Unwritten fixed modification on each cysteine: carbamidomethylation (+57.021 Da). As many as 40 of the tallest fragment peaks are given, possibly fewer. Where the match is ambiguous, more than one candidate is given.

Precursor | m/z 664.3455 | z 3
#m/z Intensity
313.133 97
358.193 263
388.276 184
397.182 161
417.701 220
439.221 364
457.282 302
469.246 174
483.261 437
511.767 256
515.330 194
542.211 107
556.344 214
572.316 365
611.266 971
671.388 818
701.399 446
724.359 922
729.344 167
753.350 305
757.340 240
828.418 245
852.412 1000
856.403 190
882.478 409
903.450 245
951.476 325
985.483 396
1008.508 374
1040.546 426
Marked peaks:
y3 +YEK: 439.221
y5 +GD: 611.266
y6 +L: 724.359
y7 +Q: 852.412
y8 +V: 951.476
y9 +G: 1008.508
b4: 457.282
b5 +V: 556.344
b6 +D: 671.388
b8 +PN: 882.478
b10 +TG: 1040.546
y7-18(2+): 417.701
int PNTGV: 469.246
Leading candidate: VPFLVDPNTGVQLGDYEK
ID confidence: 0.99
Mods: none
Formula: C91H139N21O29
Explained intensity: 60%
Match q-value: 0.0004
Neutral mass: 1990.015 Da
Residues the ladder does not order: V1-L4, P7-N8, G14-D15, Y16-K18

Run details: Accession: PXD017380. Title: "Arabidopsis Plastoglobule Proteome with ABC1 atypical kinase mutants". Sample organism: Arabidopsis thaliana. Recorded for this sample: strain: Col-0; time: 2.5 weeks growth; medium: soil, 16 hour photoperiod. The peptides come from proteins digested with trypsin. Measured on Q Exactive.